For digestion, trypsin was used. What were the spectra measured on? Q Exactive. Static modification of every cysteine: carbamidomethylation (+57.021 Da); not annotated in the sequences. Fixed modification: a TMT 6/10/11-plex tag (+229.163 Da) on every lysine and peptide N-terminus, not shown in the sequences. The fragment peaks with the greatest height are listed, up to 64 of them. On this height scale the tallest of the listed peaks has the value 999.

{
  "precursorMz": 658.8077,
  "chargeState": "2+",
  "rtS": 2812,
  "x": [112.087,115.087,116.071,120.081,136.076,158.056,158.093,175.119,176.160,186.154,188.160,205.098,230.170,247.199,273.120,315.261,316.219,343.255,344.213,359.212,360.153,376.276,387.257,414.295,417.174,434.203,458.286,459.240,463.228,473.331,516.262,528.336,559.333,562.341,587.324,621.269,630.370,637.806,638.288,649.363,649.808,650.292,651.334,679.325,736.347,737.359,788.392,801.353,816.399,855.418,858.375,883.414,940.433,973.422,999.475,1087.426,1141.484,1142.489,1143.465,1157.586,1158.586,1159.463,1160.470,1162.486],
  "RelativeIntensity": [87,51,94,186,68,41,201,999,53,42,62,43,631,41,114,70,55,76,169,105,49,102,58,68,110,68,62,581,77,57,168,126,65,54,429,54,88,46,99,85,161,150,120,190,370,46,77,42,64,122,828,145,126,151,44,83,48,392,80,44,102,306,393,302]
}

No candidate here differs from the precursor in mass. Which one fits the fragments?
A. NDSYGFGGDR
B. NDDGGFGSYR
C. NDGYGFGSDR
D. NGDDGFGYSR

C, peptide NDGYGFGSDR. Matched b and y ions by option: 5 for A, 5 for B, 13 for C and 5 for D.

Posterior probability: 99%
Marked peaks:
| m/z | ion |
|---|---|
| 112.09 | Imm-R-NH3 |
| 120.08 | Imm-F |
| 136.08 | Imm-Y |
| 158.09 | y1-NH3 |
| 175.12 | y1 |
| 205.10 | int. GF |
| 230.17 | intact tag |
| 273.12 | y2-NH3 |
| 316.22 | a1 |
| 344.21 | b1 |
| 360.15 | y3-NH3 |
| 417.17 | y4-NH3 |
| 434.20 | y4 |
| 459.24 | b2 |
| 516.26 | b3 |
| 638.29 | y6 |
| 649.81 | precursor-H2O^2 |
| 650.29 | precursor-NH3^2 |
| 651.33 | a4 |
| 679.33 | b4 |
| 736.35 | b5 |
| 801.35 | y7 |
| 855.42 | a6 |
| 858.38 | y8 |
| 883.41 | b6 |
| 940.43 | b7 |
| 1142.49 | b9 |